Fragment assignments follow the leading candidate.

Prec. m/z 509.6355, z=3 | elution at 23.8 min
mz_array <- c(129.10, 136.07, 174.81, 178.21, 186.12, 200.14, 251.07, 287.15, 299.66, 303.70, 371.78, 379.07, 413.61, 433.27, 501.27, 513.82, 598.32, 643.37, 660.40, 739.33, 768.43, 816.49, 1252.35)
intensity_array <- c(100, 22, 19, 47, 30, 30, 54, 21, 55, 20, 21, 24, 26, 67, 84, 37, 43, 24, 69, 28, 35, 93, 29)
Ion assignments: y1-H2O+ = 129.10, y8+ = 816.49, b5+ = 501.27, y6+ = 660.40, y4+ = 433.27, b6++ = 299.66, b6+ = 598.32, y10++ = 513.82, b8+ = 768.43, b2+ = 186.12, y6-NH3+ = 643.37
Hits:
  GKSDIPIGVNIGKTK: secure, 99%
Mods: none
Chemical formula: C67H119N19O21
Precursor error: +1.2 ppm
Explained intensity: 65%
Bond coverage: 7 of 14
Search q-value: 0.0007
Protein match: Dihydroorotate dehydrogenase (quinone) (pyrD, A0QZY9)
Position in protein: 135-149
Species: Mycolicibacterium smegmatis
Measured neutral mass: 1525.885 Da

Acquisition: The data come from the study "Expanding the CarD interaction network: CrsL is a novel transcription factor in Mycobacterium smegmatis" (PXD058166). Taxonomy: Mycolicibacterium smegmatis. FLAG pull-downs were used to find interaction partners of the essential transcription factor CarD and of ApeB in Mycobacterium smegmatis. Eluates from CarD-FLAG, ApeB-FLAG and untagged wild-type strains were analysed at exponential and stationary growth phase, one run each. The sample: material: cells; genotype: wild type (untagged); time: exponential phase (6 h); medium: Middlebrook 7H9 with 0.2% glycerol and 0.05% Tween 80; extract: anti-FLAG immunoprecipitation eluate. Peptides were produced with trypsin as the protease. Peptides were fragmented with HCD and the spectra were recorded on Orbitrap Fusion Lumos.